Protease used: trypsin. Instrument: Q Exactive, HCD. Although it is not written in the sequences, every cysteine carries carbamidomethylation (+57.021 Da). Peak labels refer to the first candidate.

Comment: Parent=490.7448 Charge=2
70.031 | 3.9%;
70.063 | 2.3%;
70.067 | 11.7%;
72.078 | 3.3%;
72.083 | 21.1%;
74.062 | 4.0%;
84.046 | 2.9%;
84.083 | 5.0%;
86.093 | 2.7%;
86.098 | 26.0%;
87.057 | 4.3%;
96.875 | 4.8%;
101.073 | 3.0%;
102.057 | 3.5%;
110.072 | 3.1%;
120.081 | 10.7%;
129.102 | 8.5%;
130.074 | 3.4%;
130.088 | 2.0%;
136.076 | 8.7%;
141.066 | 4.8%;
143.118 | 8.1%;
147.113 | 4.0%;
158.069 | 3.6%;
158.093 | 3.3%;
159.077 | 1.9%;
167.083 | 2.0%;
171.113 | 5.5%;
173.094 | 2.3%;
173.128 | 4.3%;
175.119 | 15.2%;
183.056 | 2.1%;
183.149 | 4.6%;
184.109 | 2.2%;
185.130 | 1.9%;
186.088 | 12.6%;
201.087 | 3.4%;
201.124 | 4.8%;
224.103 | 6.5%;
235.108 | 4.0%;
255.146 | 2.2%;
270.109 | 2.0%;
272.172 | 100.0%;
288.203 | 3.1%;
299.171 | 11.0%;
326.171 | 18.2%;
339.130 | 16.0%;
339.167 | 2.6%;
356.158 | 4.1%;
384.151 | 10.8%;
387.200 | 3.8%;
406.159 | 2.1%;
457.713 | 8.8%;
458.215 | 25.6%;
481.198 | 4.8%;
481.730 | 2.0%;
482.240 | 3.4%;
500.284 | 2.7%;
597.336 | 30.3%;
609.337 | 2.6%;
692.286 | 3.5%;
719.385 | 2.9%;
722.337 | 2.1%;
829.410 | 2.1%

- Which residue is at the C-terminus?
  Arginine (R)

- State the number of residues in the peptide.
  Length: 9 residues.

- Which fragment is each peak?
    175.12 y1
  272.17 y2
  387.20 y3
  500.28 y4
  597.34 y5
  299.17 y5++
  270.11 b3
  384.15 b4
  158.09 y1-NH3
  255.15 y2-NH3
  692.29 b7-NH3
  356.16 a4
  141.07 SA-H2O internal
  159.08 SA internal
  186.09 AN internal
  326.17 PLD internal
  70.07 imm P
  86.10 imm L/I

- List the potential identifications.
  (pyro)-QSANPLDPR, 0.99